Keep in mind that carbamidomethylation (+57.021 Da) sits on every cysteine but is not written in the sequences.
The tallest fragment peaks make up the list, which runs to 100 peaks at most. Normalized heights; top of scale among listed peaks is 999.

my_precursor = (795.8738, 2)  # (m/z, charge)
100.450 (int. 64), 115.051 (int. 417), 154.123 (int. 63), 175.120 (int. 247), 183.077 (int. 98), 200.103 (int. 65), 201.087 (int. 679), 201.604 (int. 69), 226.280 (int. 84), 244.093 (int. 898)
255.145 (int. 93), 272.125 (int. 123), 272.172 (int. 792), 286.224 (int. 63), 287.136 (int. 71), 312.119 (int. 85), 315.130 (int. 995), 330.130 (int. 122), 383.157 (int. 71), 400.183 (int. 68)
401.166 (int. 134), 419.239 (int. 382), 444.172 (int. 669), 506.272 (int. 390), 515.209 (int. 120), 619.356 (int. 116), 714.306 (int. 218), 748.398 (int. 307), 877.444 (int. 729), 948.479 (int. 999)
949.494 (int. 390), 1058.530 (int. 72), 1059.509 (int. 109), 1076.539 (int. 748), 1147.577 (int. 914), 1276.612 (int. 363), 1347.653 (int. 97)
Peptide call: [+43.0058]-AEAEAQAEELSFPR
Match probability: 0.90
Precursor error: +0.6 ppm; Bonds covered: 13 of 13; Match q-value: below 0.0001; Precursor neutral mass: 1589.733 Da; Residues the ladder does not order: none
Matched peaks:
  175.120 y1 +R
  272.172 y2 +P
  419.239 y3 +F
  506.272 y4 +S
  619.356 y5 +L
  748.398 y6 +E
  877.444 y7 +E
  948.479 y8 +A
  1076.539 y9 +Q
  1147.577 y10 +A
  1276.612 y11 +E
  1347.653 y12 +A
  115.051 b1 +[+43.0058]-A
  244.093 b2 +E
  315.130 b3 +A
  444.172 b4 +E
  515.209 b5 +A
  714.306 b7 +QA
  255.145 y2-NH3
  1058.530 y9-H2O
  1059.509 y9-NH3
  287.136 a3
  183.077 internal EA-H2O
  200.103 internal AQ
  201.087 internal EA
  272.125 internal AEA
  312.119 internal EAE-H2O
  330.130 internal EAE
  400.183 internal AEAQ
  401.166 internal EAEA

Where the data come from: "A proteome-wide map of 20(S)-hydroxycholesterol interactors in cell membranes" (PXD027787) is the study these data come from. Sampled organism(s): Mus musculus. Sample details: strain: NIH3T3; material: cell lysate; extract: biotinylated 20(S)-hydroxycholesterol probe pulldown. Enzyme: trypsin. Fragmentation technique: HCD.